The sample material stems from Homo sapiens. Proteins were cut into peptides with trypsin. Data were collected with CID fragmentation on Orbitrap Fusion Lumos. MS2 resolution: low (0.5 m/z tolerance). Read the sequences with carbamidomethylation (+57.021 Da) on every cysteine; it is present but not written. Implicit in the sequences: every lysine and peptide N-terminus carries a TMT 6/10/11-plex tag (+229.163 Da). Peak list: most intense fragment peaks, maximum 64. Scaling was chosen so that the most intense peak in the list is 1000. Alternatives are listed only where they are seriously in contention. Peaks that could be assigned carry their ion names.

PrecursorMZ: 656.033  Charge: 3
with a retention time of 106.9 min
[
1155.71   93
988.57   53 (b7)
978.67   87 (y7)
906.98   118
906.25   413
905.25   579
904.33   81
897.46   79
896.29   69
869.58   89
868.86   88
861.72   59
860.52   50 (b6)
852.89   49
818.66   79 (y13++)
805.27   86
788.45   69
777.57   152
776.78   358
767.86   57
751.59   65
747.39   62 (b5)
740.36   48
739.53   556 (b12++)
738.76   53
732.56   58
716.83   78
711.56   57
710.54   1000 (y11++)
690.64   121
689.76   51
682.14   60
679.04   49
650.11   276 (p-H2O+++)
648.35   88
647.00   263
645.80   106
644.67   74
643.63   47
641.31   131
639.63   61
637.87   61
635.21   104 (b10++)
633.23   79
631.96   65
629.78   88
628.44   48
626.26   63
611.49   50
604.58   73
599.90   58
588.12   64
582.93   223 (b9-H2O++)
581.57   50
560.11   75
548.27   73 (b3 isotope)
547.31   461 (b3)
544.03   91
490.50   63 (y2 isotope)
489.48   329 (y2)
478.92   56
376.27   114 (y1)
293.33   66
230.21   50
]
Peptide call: TTDLSIQPPSADLK and a sodium ion in place of a proton (+21.982 Da), position not fixed by the fragments
Conf.: 90%
Protein: Protein AHNAK2 (AHNAK2, Q8IVF2)
Organism: Homo sapiens
Measured neutral mass: 1965.077 Da